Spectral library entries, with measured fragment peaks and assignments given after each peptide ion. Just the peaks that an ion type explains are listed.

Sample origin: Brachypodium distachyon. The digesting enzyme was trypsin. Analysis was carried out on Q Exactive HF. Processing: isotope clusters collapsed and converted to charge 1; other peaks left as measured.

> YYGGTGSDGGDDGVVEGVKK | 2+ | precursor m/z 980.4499
129.102:450 = y1-H2O+ | 130.087:87 = y1-NH3+ | 136.076:726 = Imm-Y | 147.113:196 = y1+ | 216.098:71 = internal GGT | 257.198:31 = y2-H2O+ | 275.208:391 = y2+ | 278.114:70 = internal YGG |
286.138:31 = internal VEG | 299.139:999 = a2+ | 327.134:309 = b2+ | 379.161:55 = internal YGGT | 384.155:121 = b3+ | 413.182:36 = a4+ | 431.297:567 = y4+ | 441.178:50 = b4+ |
514.231:79 = a5+ | 524.212:124 = b5-H2O+ | 542.226:57 = b5+ | 560.340:450 = y5+ | 581.233:51 = b6-H2O+ | 659.408:395 = y6+ | 668.262:76 = b7-H2O+ | 760.364:44 = y16++ |
788.875:46 = y17++ | 801.297:145 = b8+ | 815.498:550 = y8+ | 930.533:220 = y9+ | 1045.544:70 = y10+ | 1102.564:110 = y11+ | 1145.397:47 = b12+ | 1159.597:725 = y12+ |
1274.623:202 = y13+ | 1361.655:269 = y14+ | 1418.686:226 = y15+ | 1519.719:65 = y16+ | 1615.759:130 = y18-H2O+ | 1633.764:715 = y18+ | 1796.821:153 = y19+ | 1959.901:836 = precursor+
P(correct): 0.99